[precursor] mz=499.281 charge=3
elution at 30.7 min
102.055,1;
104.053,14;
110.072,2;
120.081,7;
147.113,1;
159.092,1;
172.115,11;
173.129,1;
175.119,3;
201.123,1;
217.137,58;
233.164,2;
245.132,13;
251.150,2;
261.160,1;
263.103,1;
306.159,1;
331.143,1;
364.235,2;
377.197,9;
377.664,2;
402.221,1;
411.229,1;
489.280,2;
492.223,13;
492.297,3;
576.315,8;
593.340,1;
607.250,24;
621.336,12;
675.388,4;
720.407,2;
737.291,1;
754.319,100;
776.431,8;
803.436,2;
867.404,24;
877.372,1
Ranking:
1. HLLQEVTVSGWVK (good)
Modified residues: none
Formula: C69H110N18O19
Cleavages seen: 9 of 12
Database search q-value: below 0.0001
Protein match: Asparagine--tRNA ligase (asnS, F0RC22)
Protein positions: 14-26
Organism: Cellulophaga lytica
Residues the ladder does not order: H1-L2, G10-V12
Explained peaks:
y1: 147.113
y4: 489.280
y5: 576.315
y6: 675.388
y7: 776.431
b2: 251.150
b3: 364.235
b4: 492.297
b5: 621.336
b6: 720.407
b7²⁺: 411.229
b7-H2O: 803.436
b7-H2O²⁺: 402.221
a5: 593.340
immonium E: 102.055
immonium H: 110.072
immonium W: 159.092
Probably co-isolated: MLFDDAMR, charge 2, m/z 499.73; its peaks: y1 175.119, b2 245.132, y2 306.159, y3 377.197, y4 492.223, y5 607.250, y6 754.319, y7 867.404

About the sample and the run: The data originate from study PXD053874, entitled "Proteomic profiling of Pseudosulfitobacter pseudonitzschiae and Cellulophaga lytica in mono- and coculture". The study covers Cellulophaga lytica and Pseudosulfitobacter pseudonitzschiae. Sample conditions: material: cells from agar colonies; medium: RMAR agar (1.2% agar). Digestion enzyme: trypsin. MS2 spectra: HCD, acquired on Orbitrap Exploris 480.